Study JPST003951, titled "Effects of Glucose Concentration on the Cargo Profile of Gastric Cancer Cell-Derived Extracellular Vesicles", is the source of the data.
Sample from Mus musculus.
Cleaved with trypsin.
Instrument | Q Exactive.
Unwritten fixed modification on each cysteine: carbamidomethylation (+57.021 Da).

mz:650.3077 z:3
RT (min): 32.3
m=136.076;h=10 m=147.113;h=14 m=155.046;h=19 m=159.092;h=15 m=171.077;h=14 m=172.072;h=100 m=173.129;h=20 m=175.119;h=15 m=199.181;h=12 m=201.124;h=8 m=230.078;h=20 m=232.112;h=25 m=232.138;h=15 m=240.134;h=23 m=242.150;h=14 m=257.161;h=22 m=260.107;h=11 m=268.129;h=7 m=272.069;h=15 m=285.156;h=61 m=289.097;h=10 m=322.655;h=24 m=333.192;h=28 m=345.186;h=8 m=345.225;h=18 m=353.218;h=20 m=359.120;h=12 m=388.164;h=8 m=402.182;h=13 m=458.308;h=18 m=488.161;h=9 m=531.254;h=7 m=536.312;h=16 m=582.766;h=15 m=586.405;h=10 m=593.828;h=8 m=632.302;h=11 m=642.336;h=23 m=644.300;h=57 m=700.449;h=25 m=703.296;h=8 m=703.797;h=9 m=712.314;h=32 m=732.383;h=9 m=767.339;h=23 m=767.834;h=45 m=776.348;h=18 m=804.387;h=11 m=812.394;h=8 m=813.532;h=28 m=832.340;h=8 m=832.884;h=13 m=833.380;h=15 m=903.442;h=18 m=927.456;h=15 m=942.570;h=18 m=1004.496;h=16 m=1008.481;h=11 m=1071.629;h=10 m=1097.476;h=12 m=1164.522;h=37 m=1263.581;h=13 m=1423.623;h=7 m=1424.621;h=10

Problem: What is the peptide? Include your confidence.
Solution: GNLLQCVCTGNGRGEWK (confident)

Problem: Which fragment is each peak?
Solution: y(1) (147.113), b(2)-NH3 (155.046), immonium W (159.092), b(2) (172.072), int(CV-CO) (232.112), int(LQ) (242.150), a(3) (257.161), int(CV) (260.107), b(3)-NH3 (268.129), b(3) (285.156), int(QC) (289.097), y(2) (333.192), int(QCV) (388.164), int(LQC) (402.182), y(10) 2+ (582.766), y(11) 2+ (632.302), parent-H2O 3+ (644.300), y(12)-NH3 2+ (703.797), y(12) 2+ (712.314), y(6) (732.383), y(13)-H2O 2+ (767.339), y(13)-NH3 2+ (767.834), y(13) 2+ (776.348), y(14) 2+ (832.884), y(14) 2+ isotope (833.380), y(8) (903.442), y(9) (1004.496), y(10) (1164.522), y(11) (1263.581), y(12) (1423.623), y(12) isotope (1424.621)

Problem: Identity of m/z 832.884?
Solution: m/z: 832.884 | Ion: y(14) 2+ | Description: the last 14 residues (LQCVCTGNGRGEWK), charge 2+

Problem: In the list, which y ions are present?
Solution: y1, y2, y6, y8, y9, y10, y11, y12, y13 and y14.

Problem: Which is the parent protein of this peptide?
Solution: Fibronectin (Fn1, P11276), residues 254 to 270.

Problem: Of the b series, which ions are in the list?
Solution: b2 and b3.